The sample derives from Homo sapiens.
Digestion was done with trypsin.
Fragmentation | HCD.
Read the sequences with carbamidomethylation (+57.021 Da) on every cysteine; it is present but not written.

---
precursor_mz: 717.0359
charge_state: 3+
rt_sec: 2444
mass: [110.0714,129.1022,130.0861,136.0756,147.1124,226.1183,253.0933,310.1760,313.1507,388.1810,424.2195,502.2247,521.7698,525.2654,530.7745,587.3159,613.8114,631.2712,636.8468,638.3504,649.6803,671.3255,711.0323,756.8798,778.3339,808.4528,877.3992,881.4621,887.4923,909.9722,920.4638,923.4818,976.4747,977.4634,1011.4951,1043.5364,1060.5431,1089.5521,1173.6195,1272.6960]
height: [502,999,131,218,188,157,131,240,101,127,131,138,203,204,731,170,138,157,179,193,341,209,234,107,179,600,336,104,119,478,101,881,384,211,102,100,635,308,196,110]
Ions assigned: 110.0714 (H immonium); 129.1022 (y1-18); 130.0861 (y1-17); 136.0756 (Y immonium); 147.1124 (y1); 253.0933 (int. HN(deam)); 310.1760 (y2); 313.1507 (b3-18); 388.1810 (b4); 424.2195 (y3); 502.2247 (b5); 521.7698 (y9-18^2); 525.2654 (y4); 530.7745 (y9^2); 587.3159 (y10^2); 613.8114 (b11^2); 631.2712 (b6); 636.8468 (y11^2); 638.3504 (y5); 649.6803 (y17^3); 671.3255 (b12^2); 711.0323 (precursor-18^3); 778.3339 (b7); 808.4528 (y7); 877.3992 (b8); 881.4621 (y15^2); 909.9722 (y16^2); 920.4638 (b17^2); 923.4818 (y8); 976.4747 (b9); 1060.5431 (y9); 1089.5521 (b10); 1173.6195 (y10); 1272.6960 (y11)
Interpretation: SDKGNEFVVIHN(deam)GIITNYK
How sure: 0.99
Modified residues: deamidation on N12; Chemical formula: C96H149N25O31; Calculated mass: 2148.0851 Da; Mass error: +0.3 ppm; Explained intensity: 93%; Backbone bonds with an ion: 16 of 18; From protein: Glutamine--fructose-6-phosphate aminotransferase [isomerizing] 2 (GFPT2, O94808); Protein positions: 109-127; Observed mass: 2148.086 Da; Order not fixed by the main ion series: S1-D2, G13-I14